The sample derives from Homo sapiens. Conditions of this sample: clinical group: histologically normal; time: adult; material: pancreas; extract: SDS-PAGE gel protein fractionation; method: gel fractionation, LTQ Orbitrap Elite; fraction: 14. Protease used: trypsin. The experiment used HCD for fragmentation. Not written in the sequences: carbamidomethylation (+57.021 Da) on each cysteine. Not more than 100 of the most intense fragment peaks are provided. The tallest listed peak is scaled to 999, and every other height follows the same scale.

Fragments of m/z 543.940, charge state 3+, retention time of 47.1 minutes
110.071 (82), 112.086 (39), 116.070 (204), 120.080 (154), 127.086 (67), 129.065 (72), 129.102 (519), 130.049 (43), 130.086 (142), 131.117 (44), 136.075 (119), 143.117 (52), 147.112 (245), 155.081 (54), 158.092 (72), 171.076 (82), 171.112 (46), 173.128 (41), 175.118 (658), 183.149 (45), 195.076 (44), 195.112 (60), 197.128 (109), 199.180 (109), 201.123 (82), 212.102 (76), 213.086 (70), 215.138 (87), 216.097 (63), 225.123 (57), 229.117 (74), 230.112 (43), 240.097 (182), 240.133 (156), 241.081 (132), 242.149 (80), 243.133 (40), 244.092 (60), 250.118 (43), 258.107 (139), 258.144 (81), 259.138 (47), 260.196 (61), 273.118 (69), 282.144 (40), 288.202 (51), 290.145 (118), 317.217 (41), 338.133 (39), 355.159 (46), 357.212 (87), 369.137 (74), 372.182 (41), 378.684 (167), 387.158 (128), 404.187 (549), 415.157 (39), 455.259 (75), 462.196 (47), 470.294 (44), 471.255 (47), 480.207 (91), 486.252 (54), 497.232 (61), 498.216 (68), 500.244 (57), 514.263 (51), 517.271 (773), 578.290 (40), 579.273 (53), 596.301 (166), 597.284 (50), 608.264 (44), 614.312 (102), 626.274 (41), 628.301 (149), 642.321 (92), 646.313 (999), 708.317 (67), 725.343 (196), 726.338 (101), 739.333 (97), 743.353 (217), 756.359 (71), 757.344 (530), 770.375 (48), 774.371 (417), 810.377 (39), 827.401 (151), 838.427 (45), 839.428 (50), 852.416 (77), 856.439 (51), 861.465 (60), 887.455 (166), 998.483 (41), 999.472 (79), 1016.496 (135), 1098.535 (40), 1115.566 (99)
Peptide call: [+42.0106]-TNEKVELQELNDR [99%]
PTMs: acetylation on the N-terminus
Chemical formula: C67H112N20O27
Intensity explained: 67%
Observed mass: 1628.798 Da
Marked peaks:
| m/z | ion |
|---|---|
| 175.12 | y1 |
| 290.15 | y2 |
| 404.19 | y3 |
| 517.27 | y4 |
| 259.14 | y4^2 |
| 646.31 | y5 |
| 774.37 | y6 |
| 887.46 | y7 |
| 1016.50 | y8 |
| 1115.57 | y9 |
| 258.11 | b2 |
| 614.31 | b5 |
| 743.35 | b6 |
| 372.18 | b6^2 |
| 856.44 | b7 |
| 158.09 | y1-NH3 |
| 273.12 | y2-NH3 |
| 500.24 | y4-NH3 |
| 628.30 | y5-H2O |
| 756.36 | y6-H2O |
| 757.34 | y6-NH3 |
| 378.68 | y6-H2O^2 |
| 998.48 | y8-H2O |
| 999.47 | y8-NH3 |
| 1098.54 | y9-NH3 |
| 240.10 | b2-H2O |
| 241.08 | b2-NH3 |
| 369.14 | b3-H2O |
| 497.23 | b4-H2O |
| 498.22 | b4-NH3 |
| 596.30 | b5-H2O |
| 597.28 | b5-NH3 |
| 725.34 | b6-H2O |
| 838.43 | b7-H2O |
| 116.07 | a1 |
| 230.11 | a2 |
| 201.12 | internal VE-CO |
| 215.14 | internal EL-CO |
| 216.10 | internal NE-CO |
| 225.12 | internal EL-H2O |
| 229.12 | internal VE |
| 240.13 | internal EK-H2O |
| 242.15 | internal LQ |
| 243.13 | internal EL |
| 244.09 | internal NE |
| 258.14 | internal EK |
| 357.21 | internal EKV |
| 470.29 | internal KVEL |
| 471.26 | internal NEKV |
| 486.25 | internal EKVE |
| 112.09 | R-NH3 immonium |